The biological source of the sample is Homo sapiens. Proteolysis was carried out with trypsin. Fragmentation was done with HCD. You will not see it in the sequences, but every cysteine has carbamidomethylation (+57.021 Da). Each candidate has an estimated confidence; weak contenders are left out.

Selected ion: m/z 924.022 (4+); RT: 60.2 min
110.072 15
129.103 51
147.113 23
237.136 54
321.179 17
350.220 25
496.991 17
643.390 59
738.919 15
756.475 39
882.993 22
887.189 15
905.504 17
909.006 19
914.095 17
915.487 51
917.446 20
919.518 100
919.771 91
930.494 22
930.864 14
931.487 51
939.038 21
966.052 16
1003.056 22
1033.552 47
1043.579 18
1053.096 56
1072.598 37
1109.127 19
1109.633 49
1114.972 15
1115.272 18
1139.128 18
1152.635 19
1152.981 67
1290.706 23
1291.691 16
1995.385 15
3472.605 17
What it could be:
  VHIKKGELTQEEKELLEVIGKGTVQEAGTLLSSK with an M+1 precursor 90%
Modified residues: none
Calculated mass: 3691.0408 Da
From protein: Ankyrin repeat and MYND domain-containing protein 2 (ANKMY2, Q8IV38)
Organism: Homo sapiens
Measured neutral mass: 3692.059 Da (M+1 peak)
Order taken from the database: V1-H2, K4-L16, V18-I19, G20-K21, G22-V24, E26-L31
Labelled peaks:
110.072 → imm. H
129.103 → y1-H2O
147.113 → y1
237.136 → b2
321.179 → y3
350.220 → b3
887.189 → b24+++
905.504 → y9
909.006 → y18++
919.518 → parent-NH3++++
919.771 → parent-NH3++++ isotope
1003.056 → b17++
1033.552 → y10
1043.579 → b18-H2O++
1109.127 → b19++
1109.633 → b19++ isotope
1114.972 → y31+++
1152.635 → y32+++
1290.706 → y13